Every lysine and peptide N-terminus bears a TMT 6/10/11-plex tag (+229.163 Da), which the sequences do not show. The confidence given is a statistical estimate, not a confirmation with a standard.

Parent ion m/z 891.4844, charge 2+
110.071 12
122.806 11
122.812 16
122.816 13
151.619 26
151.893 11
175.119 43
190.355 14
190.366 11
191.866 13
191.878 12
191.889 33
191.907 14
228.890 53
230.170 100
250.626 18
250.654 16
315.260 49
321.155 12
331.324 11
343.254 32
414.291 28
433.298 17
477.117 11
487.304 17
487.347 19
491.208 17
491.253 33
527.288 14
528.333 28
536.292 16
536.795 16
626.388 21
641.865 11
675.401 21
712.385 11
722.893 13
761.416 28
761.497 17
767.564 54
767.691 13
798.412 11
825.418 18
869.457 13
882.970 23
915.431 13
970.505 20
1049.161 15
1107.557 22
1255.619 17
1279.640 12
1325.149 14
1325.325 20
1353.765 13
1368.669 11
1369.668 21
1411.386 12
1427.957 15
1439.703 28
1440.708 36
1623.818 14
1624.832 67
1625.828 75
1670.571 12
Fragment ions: y1+ = 175.119, y6+ = 798.412, y7+ = 869.457, y8+ = 970.505, y9+ = 1107.557, y11+ = 1368.669, y12+ = 1439.703, b1+ = 343.254, b2+ = 414.291, b3+ = 528.333, b4+ = 675.401, b8++ = 536.292, b11++ = 722.893, y2-NH3+ = 321.155, b8-H2O++ = 527.288, a1+ = 315.260, p-NH3++ = 882.970, immonium H = 110.071, tag ion = 230.170, b8++ 13C = 536.795, y12+ 13C = 1440.708
Possible sequences:
1. IANFHTASPLYYR (prob. 0.99)
Explained intensity: 38%; Bonds covered: 10 of 12; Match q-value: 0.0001; Neutral mass: 1780.954 Da; Order taken from the database: P9-Y11

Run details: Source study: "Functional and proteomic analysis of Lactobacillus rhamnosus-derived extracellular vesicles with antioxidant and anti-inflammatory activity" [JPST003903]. Organism(s): Lacticaseibacillus rhamnosus. Conditions of this sample: strain: BS-Pro-8 (KCTC 15876BP); material: bacterial vesicles (extracellular vesicles and cell-derived vesicles, pooled); method: TMT 6-plex, nano-LC C18, Orbitrap Exploris 480; tmt channels: extracellular vesicles and cell-derived vesicles. Protease: trypsin. Acquired with HCD fragmentation.